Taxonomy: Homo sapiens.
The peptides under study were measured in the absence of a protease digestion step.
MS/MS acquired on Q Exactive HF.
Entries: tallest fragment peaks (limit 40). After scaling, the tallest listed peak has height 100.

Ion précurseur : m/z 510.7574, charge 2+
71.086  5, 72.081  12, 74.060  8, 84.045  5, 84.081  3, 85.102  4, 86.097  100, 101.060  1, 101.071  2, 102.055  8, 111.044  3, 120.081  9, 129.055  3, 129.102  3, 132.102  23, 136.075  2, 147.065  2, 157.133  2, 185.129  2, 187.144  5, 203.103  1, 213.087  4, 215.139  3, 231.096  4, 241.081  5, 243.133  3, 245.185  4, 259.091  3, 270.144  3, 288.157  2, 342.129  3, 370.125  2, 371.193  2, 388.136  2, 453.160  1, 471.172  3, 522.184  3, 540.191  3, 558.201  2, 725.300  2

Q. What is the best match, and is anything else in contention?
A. EEETSVTIL - 98%

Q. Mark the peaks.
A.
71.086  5 [?], 72.081  12 [immonium V], 74.060  8 [immonium T], 84.045  5 [immonium E-H2O], 84.081  3 [?], 85.102  4 [?], 86.097  100 [immonium L/I], 101.060  1 [?], 101.071  2 [?], 102.055  8 [a1], 111.044  3 [?], 120.081  9 [?], 129.055  3 [?], 129.102  3 [?], 132.102  23 [y1], 136.075  2 [?], 147.065  2 [?], 157.133  2 [?], 185.129  2 [?], 187.144  5 [TI-CO internal], 203.103  1 [?], 213.087  4 [?], 215.139  3 [TI internal], 231.096  4 [a2], 241.081  5 [b2-H2O], 243.133  3 [?], 245.185  4 [y2], 259.091  3 [b2], 270.144  3 [TSV-H2O internal], 288.157  2 [TSV internal], 342.129  3 [?], 370.125  2 [b3-H2O], 371.193  2 [?], 388.136  2 [b3], 453.160  1 [?], 471.172  3 [b4-H2O], 522.184  3 [?], 540.191  3 [?], 558.201  2 [b5-H2O], 725.300  2 [?]

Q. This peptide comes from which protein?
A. Sperm surface protein Sp17 (SPA17, Q15506), residues 96 to 104.

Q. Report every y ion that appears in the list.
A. y1 and y2.

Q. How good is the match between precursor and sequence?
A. The calculated m/z is 510.7584, so the error is -2.0 ppm.

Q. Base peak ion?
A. Assignment for m/z 86.097: immonium L/I, i.e. the immonium ion of leucine or isoleucine.